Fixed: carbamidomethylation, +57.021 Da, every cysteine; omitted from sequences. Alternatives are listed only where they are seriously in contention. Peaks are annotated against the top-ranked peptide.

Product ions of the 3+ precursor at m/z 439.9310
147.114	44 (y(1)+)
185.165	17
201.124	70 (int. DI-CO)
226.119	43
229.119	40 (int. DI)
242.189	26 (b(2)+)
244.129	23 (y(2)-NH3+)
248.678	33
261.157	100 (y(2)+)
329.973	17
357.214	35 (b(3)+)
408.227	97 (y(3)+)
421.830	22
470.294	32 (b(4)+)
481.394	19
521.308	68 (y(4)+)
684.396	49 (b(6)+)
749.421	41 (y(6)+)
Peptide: LKDIVDIIFNK (prob. 0.99)
PTMs: none
Chemical formula: C62H104N14O17
Bond coverage: 9 of 10
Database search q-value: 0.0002
Neutral mass: 1316.771 Da
Stretches of unproven order: L1-K2

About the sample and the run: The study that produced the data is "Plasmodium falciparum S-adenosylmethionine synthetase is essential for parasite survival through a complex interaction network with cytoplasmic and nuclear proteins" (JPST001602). Sample details: organism: Plasmodium falciparum; strain: NF54; extract: streptavidin pull-down of biotinylated proteins; method: nanoLC-MS/MS Orbitrap Exploris 480 DDA positive mode. Protease for the digest: trypsin. Fragmentation: HCD.